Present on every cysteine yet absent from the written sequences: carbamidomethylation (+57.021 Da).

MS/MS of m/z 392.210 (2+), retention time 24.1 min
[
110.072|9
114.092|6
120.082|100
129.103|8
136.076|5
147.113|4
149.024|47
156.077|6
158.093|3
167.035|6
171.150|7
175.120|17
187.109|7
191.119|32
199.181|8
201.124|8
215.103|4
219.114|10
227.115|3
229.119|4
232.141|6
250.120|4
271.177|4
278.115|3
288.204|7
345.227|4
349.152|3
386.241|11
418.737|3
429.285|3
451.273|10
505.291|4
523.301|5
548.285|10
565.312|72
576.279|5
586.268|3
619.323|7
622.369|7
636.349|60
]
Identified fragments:
ion	m/z
y(1)+ +R	175.12
y(2)+ +L	288.20
y(4)+ +NY	565.31
y(5)+ +A	636.35
b(2)+ +FA	219.11
y(1)-NH3+	158.09
y(2)-NH3+	271.18
y(4)-NH3+	548.29
y(5)-NH3+	619.32
a(2)+	191.12
int NY-CO	250.12
int NY	278.12
int ANY	349.15
imm(F)	120.08
imm(Y)	136.08
Peptide: FANYLR (highly likely); FANYIR (less likely)
Leucine and isoleucine cannot be told apart here.
Chemical formula: C37H54N10O9; Intensity explained: 64%

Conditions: Biological source: Homo sapiens. The proteins were cleaved with trypsin. The technique used to fragment the peptides was HCD.